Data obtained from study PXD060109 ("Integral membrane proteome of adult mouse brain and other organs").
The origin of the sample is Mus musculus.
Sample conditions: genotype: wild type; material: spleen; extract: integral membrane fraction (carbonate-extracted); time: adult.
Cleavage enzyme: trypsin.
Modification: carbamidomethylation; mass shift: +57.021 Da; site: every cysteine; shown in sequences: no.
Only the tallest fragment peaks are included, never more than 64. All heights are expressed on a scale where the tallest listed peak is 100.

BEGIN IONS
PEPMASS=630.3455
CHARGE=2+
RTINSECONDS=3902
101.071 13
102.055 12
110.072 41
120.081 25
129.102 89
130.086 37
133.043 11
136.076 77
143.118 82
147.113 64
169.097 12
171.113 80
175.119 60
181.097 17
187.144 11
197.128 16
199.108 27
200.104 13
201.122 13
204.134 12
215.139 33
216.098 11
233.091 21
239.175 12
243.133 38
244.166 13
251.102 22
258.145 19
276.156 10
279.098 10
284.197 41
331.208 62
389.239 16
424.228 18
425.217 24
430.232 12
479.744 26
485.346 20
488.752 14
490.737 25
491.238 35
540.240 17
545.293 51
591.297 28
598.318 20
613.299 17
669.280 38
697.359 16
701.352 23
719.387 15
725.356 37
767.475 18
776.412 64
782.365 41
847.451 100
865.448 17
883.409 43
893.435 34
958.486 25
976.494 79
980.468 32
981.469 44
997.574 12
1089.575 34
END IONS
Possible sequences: {"GLLEAGKSDLEK": "very high"}
Calculated monoisotopic mass: 1258.6769 Da; Observed mass: 1258.676 Da; Order not shown by the fragments: G1-L2, S8-D9
Matched peaks: 147.113 -> y1+, 276.156 -> y2+, 389.239 -> y3+, 591.297 -> y5+, 719.387 -> y6+, 776.412 -> y7+, 847.451 -> y8+, 424.228 -> y8++, 976.494 -> y9+, 488.752 -> y9++, 1089.575 -> y10+, 545.293 -> y10++, 171.113 -> b2+, 284.197 -> b3+, 129.102 -> y1-H2O+, 130.086 -> y1-NH3+, 258.145 -> y2-H2O+, 958.486 -> y9-H2O+, 479.744 -> y9-H2O++, 143.118 -> a2+, 215.139 -> int LE-CO, 243.133 -> int LE, 102.055 -> imm E